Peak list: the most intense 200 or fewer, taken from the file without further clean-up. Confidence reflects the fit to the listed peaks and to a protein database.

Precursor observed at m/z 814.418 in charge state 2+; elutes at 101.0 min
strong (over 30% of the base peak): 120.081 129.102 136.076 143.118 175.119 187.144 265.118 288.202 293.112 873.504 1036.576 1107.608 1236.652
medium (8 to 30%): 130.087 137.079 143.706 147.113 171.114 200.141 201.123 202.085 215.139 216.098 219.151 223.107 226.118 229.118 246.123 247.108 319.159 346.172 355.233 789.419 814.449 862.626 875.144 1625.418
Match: EYVEAYTNASLIVR, probability 90%
Theoretical neutral mass: 1626.8253 Da; Bond coverage: 6 of 13; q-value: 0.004; Observed mass: 1626.821 Da
Annotated peaks:
* 136.076 = Imm-Y
* 137.079 = Imm-Y M+1
* 175.119 = y1
* 201.123 = internal-SL
* 216.098 = internal-TN
* 229.118 = internal-VE
* 265.118 = a2
* 293.112 = b2
* 873.504 = y8
* 1036.576 = y9
* 1107.608 = y10
* 1236.652 = y11

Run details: Organisms in this study: Candida albicans and Proteus mirabilis HI4320. Sample conditions: strain: HI4320; medium: KBM cell culture medium; treatment: none (unconditioned medium); time: 5 h. The protease here was trypsin. The peptides were measured on Q Exactive HF.